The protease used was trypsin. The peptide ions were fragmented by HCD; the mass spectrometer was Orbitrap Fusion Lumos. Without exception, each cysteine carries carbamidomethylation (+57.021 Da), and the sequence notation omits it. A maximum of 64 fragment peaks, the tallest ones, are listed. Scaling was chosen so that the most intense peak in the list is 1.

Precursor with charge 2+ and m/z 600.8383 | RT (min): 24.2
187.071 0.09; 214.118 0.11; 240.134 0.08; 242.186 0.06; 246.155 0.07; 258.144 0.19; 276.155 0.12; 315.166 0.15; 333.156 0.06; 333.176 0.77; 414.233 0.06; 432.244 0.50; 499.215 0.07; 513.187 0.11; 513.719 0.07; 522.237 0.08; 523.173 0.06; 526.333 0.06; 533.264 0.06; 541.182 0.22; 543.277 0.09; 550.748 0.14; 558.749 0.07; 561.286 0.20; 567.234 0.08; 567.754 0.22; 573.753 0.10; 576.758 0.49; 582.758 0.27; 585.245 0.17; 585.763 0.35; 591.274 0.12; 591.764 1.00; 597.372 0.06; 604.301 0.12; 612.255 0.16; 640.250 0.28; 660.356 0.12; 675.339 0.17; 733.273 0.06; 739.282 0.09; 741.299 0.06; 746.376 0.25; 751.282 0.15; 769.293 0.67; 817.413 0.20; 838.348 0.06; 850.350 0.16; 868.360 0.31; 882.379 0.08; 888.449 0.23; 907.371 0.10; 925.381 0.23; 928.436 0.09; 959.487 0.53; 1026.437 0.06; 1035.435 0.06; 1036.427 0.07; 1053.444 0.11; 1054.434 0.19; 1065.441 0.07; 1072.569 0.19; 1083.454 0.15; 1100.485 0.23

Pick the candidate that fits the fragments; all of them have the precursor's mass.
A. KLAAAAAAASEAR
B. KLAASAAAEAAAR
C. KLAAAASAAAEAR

Answer: A

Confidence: confident, 99%
Peak identities: 242.186: b2; 246.155: y2; 526.333: b6; 533.264: y5; 597.372: b7; 604.301: y6; 675.339: y7; 746.376: y8; 817.413: y9; 888.449: y10; 959.487: y11; 1072.569: y12